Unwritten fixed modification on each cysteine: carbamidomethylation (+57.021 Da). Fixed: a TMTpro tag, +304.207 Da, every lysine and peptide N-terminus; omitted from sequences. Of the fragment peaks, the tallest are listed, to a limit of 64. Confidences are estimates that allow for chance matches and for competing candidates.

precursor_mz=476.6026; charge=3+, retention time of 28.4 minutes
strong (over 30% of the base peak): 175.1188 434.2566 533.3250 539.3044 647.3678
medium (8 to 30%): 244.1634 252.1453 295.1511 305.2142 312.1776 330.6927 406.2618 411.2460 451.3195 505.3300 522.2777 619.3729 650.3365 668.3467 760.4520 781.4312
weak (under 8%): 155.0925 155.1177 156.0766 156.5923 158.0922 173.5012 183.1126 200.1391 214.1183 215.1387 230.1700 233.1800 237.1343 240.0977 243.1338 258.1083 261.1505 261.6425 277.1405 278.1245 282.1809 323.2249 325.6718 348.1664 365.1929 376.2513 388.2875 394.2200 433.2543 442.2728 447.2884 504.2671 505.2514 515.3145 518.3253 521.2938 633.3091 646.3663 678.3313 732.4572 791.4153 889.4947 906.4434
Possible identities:
- EVNLEQVHR	0.99
Elemental formula: C55[13C]7H103N17[15N]2O19
Theoretical neutral mass: 1426.7853 Da
Matched intensity: 79%
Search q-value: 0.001
Protein: Glutamate receptor ionotropic, delta-1 (Grid1, Q62640)
Protein positions: 870-878
Measured neutral mass: 1426.786 Da
Residues whose order the peaks leave open: none
Matched peaks: 156.5923 (y2²⁺), 158.0922 (y1-NH3), 175.1188 (y1), 214.1183 (int(VN)), 215.1387 (int(LE-CO)), 237.1343 (int(VH)), 240.0977 (int(EQ-H2O)), 243.1338 (int(LE)), 258.1083 (int(EQ)), 261.1505 (y6³⁺), 261.6425 (y4-NH3²⁺), 295.1511 (y2-NH3), 305.2142 (cleaved tag), 312.1776 (y2), 325.6718 (y5-H2O²⁺), 365.1929 (int(QVH)), 394.2200 (y3-NH3), 406.2618 (a1), 411.2460 (y3), 434.2566 (b1), 505.3300 (a2), 515.3145 (b2-H2O), 521.2938 (y4-H2O), 522.2777 (y4-NH3), 533.3250 (b2), 539.3044 (y4), 619.3729 (a3), 647.3678 (b3), 650.3365 (y5-H2O), 668.3467 (y5), 732.4572 (a4), 760.4520 (b4), 781.4312 (y6), 889.4947 (b5)

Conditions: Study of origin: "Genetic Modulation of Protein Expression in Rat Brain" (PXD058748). Organism(s): Rattus norvegicus. Experimental condition: material: whole brain. Digest: trypsin. MS instrument: Orbitrap Fusion | fragmentation: HCD.